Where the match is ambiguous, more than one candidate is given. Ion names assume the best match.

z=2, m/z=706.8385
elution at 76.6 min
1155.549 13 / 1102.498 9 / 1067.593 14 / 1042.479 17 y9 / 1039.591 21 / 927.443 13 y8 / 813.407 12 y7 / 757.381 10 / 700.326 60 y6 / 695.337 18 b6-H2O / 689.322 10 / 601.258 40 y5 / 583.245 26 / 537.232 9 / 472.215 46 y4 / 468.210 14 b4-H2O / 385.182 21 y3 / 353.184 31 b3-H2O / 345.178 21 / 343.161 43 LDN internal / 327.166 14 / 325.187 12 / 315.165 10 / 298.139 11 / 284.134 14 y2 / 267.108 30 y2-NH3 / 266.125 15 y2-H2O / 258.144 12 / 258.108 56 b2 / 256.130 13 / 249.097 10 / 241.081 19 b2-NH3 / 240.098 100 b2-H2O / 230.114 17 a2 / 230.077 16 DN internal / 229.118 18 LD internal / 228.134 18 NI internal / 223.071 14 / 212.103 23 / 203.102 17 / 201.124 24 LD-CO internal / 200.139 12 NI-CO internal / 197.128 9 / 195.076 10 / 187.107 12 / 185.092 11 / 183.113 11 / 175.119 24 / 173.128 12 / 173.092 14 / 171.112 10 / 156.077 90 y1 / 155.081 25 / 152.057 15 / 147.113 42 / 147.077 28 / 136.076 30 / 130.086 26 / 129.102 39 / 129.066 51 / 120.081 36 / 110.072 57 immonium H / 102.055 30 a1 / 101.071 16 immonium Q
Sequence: EQLDNIVESTQH (prob. 99%)
Mods: none | Molecular formula: C58H93N17O24 | Calculated mass: 1411.6579 Da | Mass error: +3.2 ppm | Bonds covered: 10 of 11 | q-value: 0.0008 | Protein match: Late endosomal/lysosomal adaptor and MAPK and MTOR activator 1 (CELE_Y45G5AL.1, Q8WTM0) | Position in protein: 112-123 | Species: Caenorhabditis elegans | Observed mass: 1411.662 Da

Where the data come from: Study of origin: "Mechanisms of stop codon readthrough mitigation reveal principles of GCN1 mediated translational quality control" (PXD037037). Species listed for the study: Caenorhabditis elegans and Homo sapiens. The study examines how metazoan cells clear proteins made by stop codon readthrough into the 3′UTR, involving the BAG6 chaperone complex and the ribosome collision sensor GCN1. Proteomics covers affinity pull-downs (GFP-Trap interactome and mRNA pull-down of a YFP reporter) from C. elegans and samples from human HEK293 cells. The protein sample was treated with trypsin for digestion. These are HCD spectra acquired on Q Exactive HF.